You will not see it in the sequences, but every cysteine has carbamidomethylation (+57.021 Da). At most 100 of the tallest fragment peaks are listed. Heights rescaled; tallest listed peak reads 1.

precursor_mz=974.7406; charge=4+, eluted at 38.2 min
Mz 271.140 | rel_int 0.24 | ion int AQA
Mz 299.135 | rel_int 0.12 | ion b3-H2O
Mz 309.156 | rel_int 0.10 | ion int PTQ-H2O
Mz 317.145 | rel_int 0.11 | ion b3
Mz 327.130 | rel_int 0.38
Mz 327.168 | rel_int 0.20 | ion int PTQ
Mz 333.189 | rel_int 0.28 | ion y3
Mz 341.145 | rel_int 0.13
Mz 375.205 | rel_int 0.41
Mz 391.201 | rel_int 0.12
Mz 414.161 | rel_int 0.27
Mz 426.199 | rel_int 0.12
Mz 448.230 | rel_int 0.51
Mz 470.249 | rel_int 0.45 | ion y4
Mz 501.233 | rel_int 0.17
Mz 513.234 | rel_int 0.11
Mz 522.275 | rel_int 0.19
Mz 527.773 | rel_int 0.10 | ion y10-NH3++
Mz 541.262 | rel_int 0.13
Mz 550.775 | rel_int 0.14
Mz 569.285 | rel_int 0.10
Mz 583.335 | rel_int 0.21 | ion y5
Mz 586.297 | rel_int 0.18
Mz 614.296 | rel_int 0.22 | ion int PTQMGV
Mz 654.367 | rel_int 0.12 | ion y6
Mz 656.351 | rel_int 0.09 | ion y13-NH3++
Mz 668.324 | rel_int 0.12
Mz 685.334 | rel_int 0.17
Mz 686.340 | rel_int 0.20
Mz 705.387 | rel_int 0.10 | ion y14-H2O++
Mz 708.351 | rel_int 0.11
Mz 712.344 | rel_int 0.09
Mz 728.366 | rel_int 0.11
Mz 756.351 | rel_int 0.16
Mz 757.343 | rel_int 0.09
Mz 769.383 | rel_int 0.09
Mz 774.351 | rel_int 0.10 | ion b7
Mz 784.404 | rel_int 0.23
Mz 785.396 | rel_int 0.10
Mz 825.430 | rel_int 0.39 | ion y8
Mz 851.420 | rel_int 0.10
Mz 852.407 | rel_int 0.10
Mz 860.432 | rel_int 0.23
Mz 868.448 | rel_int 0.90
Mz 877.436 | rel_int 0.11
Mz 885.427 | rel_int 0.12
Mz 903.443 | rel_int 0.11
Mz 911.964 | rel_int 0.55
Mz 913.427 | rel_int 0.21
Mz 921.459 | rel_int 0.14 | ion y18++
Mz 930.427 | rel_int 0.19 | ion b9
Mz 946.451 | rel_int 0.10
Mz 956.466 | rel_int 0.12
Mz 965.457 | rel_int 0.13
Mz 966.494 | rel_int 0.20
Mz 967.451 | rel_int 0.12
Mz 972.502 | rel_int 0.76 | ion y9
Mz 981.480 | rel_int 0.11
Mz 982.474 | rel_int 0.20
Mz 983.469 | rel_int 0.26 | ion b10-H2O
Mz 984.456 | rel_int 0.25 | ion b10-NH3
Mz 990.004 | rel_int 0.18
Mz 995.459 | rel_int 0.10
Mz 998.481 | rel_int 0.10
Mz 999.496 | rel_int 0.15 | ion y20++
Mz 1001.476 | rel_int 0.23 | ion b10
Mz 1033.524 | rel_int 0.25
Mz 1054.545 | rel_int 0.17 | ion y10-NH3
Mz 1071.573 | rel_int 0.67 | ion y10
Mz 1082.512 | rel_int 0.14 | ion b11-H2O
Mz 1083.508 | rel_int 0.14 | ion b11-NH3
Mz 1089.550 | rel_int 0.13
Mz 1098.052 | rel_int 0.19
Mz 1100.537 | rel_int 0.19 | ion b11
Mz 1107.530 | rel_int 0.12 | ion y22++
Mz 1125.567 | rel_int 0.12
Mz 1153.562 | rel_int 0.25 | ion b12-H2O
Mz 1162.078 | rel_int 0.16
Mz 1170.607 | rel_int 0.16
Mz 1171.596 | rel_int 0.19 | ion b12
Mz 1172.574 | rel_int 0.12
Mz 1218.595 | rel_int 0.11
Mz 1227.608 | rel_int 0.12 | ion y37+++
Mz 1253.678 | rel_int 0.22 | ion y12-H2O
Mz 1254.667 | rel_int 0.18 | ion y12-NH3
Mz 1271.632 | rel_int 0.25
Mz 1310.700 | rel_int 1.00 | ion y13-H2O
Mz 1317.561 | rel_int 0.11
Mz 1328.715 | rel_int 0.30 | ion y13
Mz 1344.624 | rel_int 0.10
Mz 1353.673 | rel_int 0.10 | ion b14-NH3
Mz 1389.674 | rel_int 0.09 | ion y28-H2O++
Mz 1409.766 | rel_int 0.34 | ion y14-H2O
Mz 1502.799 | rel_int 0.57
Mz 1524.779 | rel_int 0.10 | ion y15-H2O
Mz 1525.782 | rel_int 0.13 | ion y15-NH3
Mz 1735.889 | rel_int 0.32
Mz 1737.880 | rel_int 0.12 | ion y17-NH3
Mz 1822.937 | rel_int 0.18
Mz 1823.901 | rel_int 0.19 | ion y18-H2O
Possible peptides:
* NTTPTQMGVAVAQAALQESGVSPN(deam)DVGTVVFGNAIHSAR (fair)
* NTTPTQMGVAVAQAALQESGVSPNDVGTVVFGNAIHSAR at M+1 (speculative)
The extra dalton could be deamidation or an isotope peak.

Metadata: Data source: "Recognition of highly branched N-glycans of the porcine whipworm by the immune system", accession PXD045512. Sample species: Trichuris suis. Peptides were produced with trypsin as the protease. The mass spectrometer was Q Exactive.